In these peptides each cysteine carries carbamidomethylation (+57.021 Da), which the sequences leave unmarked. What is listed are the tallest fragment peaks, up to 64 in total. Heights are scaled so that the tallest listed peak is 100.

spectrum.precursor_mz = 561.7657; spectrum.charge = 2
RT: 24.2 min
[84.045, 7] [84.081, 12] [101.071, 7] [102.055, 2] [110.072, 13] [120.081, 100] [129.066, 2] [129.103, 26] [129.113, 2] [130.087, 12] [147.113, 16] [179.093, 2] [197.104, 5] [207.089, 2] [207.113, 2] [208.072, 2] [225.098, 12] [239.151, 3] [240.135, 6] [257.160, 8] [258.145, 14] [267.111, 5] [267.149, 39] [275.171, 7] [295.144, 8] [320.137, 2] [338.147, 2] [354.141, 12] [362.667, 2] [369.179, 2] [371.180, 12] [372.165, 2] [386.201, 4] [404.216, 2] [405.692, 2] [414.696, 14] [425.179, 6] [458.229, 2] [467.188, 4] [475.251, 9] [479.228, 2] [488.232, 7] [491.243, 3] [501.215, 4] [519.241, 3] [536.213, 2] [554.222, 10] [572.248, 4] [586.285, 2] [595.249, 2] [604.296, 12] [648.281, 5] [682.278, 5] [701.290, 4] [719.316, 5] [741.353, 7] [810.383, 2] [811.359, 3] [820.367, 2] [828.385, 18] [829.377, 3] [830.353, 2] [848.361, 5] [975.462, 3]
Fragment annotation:
Imm-F: 120.081
a2: 267.149
y1-18: 129.103
y7: 828.385
y1: 147.113
y2-17: 258.145
y7^2: 414.696
Imm-H: 110.072
internal SH: 225.098
internal SHE: 354.141
y5: 604.296
y6^2: 371.180
Imm-K-17: 84.081
y1-17: 130.087
y4: 475.251
b2: 295.144
y2-18: 257.160
Imm-E-18: 84.045
y2: 275.171
y6: 741.353
Imm-Q: 101.071
y8^2: 488.232
internal SHEA: 425.179
internal SH-28: 197.104
internal HE: 267.111
b7: 848.361
b6: 719.316
b5: 648.281
internal HEAE: 467.188
y3-18: 386.201
y7-17: 811.359
b4: 519.241
y8: 975.462
a4: 491.243
y3: 404.216
y5-18: 586.285
internal HEA: 338.147
b7-18: 830.353
Imm-E: 102.055
y7-18^2: 405.692
y7-18: 810.383
internal SH-18: 207.089
y8-18^2: 479.228
internal HEA-18: 320.137
y6-17^2: 362.667
internal FSH: 372.165
a7: 820.367
y4-17: 458.229
Putative peptide: FFSHEAEQK 0.99
Modified residues: none
Elemental formula: C51H71N13O16
Monoisotopic mass: 1121.5142 Da
Precursor error: +2.4 ppm
Protein: Large ribosomal subunit protein uL15 (rpl-27a, Q9BKU5)
Protein positions: 125-133
Measured neutral mass: 1121.517 Da
Residues the ladder does not order: none

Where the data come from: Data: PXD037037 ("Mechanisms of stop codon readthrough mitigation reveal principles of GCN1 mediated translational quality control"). Species in the dataset: Caenorhabditis elegans and Homo sapiens. Proteolysis was carried out with trypsin. The peptide ions were fragmented by HCD; the mass spectrometer was Q Exactive HF.